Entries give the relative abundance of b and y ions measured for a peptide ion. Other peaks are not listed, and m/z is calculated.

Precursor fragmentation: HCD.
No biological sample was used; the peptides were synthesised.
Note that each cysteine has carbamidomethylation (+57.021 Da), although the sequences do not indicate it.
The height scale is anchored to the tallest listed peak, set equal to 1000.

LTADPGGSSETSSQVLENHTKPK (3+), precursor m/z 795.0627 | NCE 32
147.113/46 [y(1)]
215.139/465 [b(2)]
244.166/357 [y(2)]
286.176/21 [b(3)]
362.709/13 [y(6)(2+)]
372.261/99 [y(3)]
401.203/278 [b(4)]
473.308/78 [y(4)]
483.772/25 [y(8)(2+)]
498.256/9 [b(5)]
533.306/10 [y(9)(2+)]
555.277/8 [b(6)]
612.299/8 [b(7)]
640.852/11 [y(11)(2+)]
684.367/17 [y(12)(2+)]
699.331/19 [b(8)]
724.410/105 [y(6)]
734.891/45 [y(13)(2+)]
799.413/31 [y(14)(2+)]
842.929/76 [y(15)(2+)]
853.453/116 [y(7)]
886.445/63 [y(16)(2+)]
914.955/97 [y(17)(2+)]
943.466/208 [y(18)(2+)]
966.537/172 [y(8)]
991.993/1000 [y(19)(2+)]
1016.453/8 [b(11)]
1049.506/70 [y(20)(2+)]
1065.605/72 [y(9)]
1085.025/88 [y(21)(2+)]
1135.548/31 [y(22)(2+)]
1193.664/30 [y(10)]
1280.696/53 [y(11)]
1367.728/58 [y(12)]
1468.775/56 [y(13)]
1597.818/16 [y(14)]
1684.850/10 [y(15)]

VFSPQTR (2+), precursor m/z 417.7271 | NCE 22
175.119/5 [y(1)]
247.144/309 [b(2)]
251.143/74 [y(4)(2+)]
276.167/11 [y(2)]
294.659/111 [y(5)(2+)]
334.176/92 [b(3)]
368.193/29 [y(6)(2+)]
404.225/17 [y(3)]
501.278/303 [y(4)]
588.310/1000 [y(5)]
735.378/190 [y(6)]

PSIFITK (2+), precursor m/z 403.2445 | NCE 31
147.113/271 [y(1)]
185.092/349 [b(2)]
248.160/553 [y(2)]
298.176/183 [b(3)]
361.245/220 [y(3)]
445.245/240 [b(4)]
508.313/355 [y(4)]
558.329/48 [b(5)]
621.397/335 [y(5)]
659.376/9 [b(6)]
708.429/1000 [y(6)]

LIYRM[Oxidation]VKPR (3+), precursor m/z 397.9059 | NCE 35
175.119/358 [y(1)]
227.175/65 [b(2)]
272.172/409 [y(2)]
400.267/84 [y(3)]
483.271/1000 [y(7)(2+)]
539.813/717 [y(8)(2+)]
646.370/54 [y(5)]

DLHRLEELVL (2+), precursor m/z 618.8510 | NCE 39
132.102/180 [y(1)]
229.118/33 [b(2)]
231.170/157 [y(2)]
318.185/35 [b(5)(2+)]
366.177/81 [b(3)]
382.706/317 [b(6)(2+)]
447.227/878 [b(7)(2+)]
503.769/155 [b(8)(2+)]
522.278/116 [b(4)]
561.338/5 [y(9)(2+)]
635.362/45 [b(5)]
764.405/174 [b(6)]
871.525/24 [y(7)]
893.448/1000 [b(7)]
1006.532/330 [b(8)]
1008.584/28 [y(8)]
1105.600/32 [b(9)]

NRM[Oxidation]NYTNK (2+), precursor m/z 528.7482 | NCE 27
147.113/1000 [y(1)]
261.156/610 [y(2)]
271.151/81 [b(2)]
362.203/175 [y(3)]
695.293/393 [b(5)]
796.341/697 [b(6)]
910.384/363 [b(7)]

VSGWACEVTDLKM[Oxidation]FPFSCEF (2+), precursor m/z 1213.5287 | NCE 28
166.086/54 [y(1)]
187.108/64 [b(2)]
295.129/74 [y(2)]
430.208/173 [b(4)]
455.159/183 [y(3)]
501.246/217 [b(5)]
542.192/100 [y(4)]
661.276/63 [b(6)]
786.313/1000 [y(6)]
790.319/301 [b(7)]
889.387/208 [b(8)]
933.381/271 [y(7)]
990.435/77 [b(9)]
1080.417/45 [y(8)]
1105.462/124 [b(10)]
1208.511/175 [y(9)]
1218.546/64 [b(11)]
1321.596/134 [y(10)]
1436.622/96 [y(11)]
1493.676/62 [b(13)]
1537.670/273 [y(12)]
1636.739/69 [y(13)]
1640.745/93 [b(14)]
1925.812/61 [y(15)]

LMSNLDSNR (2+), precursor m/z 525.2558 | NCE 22
175.119/27 [y(1)]
245.132/337 [b(2)]
332.164/47 [b(3)]
376.194/77 [y(3)]
403.194/58 [y(7)(2+)]
446.207/60 [b(4)]
468.714/80 [y(8)(2+)]
491.221/248 [y(4)]
559.291/50 [b(5)]
604.305/88 [y(5)]
718.348/109 [y(6)]
805.380/1000 [y(7)]
936.420/72 [y(8)]

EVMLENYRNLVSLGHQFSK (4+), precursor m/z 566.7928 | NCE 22
147.113/24 [y(1)]
229.118/96 [b(2)]
452.238/52 [y(8)(2+)]
462.593/25 [y(12)(3+)]
501.772/70 [y(9)(2+)]
509.272/23 [y(4)]
516.948/50 [y(13)(3+)]
554.962/279 [y(14)(3+)]
558.314/64 [y(10)(2+)]
597.976/1000 [y(15)(3+)]
615.336/22 [y(11)(2+)]
635.671/885 [y(16)(3+)]
646.331/32 [y(5)]
679.351/835 [y(17)(3+)]
703.352/56 [y(6)]
712.374/30 [y(18)(3+)]
896.460/26 [y(15)(2+)]
903.468/66 [y(8)]
1002.537/18 [y(9)]

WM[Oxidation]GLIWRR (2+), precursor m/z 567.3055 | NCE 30
175.119/1000 [y(1)]
334.122/171 [b(2)]
400.748/361 [y(6)(2+)]
474.266/96 [y(7)(2+)]
504.228/101 [b(4)]
517.299/195 [y(3)]
630.383/109 [y(4)]
800.489/340 [y(6)]
959.492/141 [b(7)]

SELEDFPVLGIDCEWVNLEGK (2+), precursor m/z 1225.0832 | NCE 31
147.113/101 [y(1)]
204.134/333 [y(2)]
217.082/688 [b(2)]
330.166/551 [b(3)]
333.177/321 [y(3)]
446.261/242 [y(4)]
459.209/380 [b(4)]
560.304/1000 [y(5)]
574.235/600 [b(5)]
659.372/435 [y(6)]
721.304/482 [b(6)]
845.452/411 [y(7)]
864.935/333 [y(15)(2+)]
917.425/207 [b(8)]
938.469/88 [y(16)(2+)]
1030.509/67 [b(9)]
1134.525/232 [y(9)]
1249.552/464 [y(10)]
1362.636/197 [y(11)]
1419.657/990 [y(12)]
1532.741/394 [y(13)]
1728.863/460 [y(15)]

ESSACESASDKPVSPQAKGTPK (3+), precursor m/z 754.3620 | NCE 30
217.082/175 [b(2)]
244.166/269 [y(2)]
413.743/359 [y(8)(2+)]
457.259/291 [y(9)(2+)]
619.367/251 [y(12)(2+)]
720.396/318 [y(14)(2+)]
755.915/227 [y(15)(2+)]
799.431/645 [y(16)(2+)]
826.478/413 [y(8)]
863.952/618 [y(17)(2+)]
913.510/258 [y(9)]
943.967/1000 [y(18)(2+)]
1023.002/344 [y(20)(2+)]
1109.631/399 [y(11)]

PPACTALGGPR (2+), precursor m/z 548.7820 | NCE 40
175.119/424 [y(1)]
195.113/195 [b(2)]
266.150/115 [b(3)]
272.172/74 [y(2)]
329.193/83 [y(3)]
386.215/339 [y(4)]
416.211/57 [y(8)(2+)]
426.181/83 [b(4)]
499.299/276 [y(5)]
500.256/432 [y(10)(2+)]
570.336/462 [y(6)]
598.265/59 [b(6)]
671.383/576 [y(7)]
711.349/26 [b(7)]
825.392/37 [b(9)]
831.414/879 [y(8)]
902.451/1000 [y(9)]
999.504/994 [y(10)]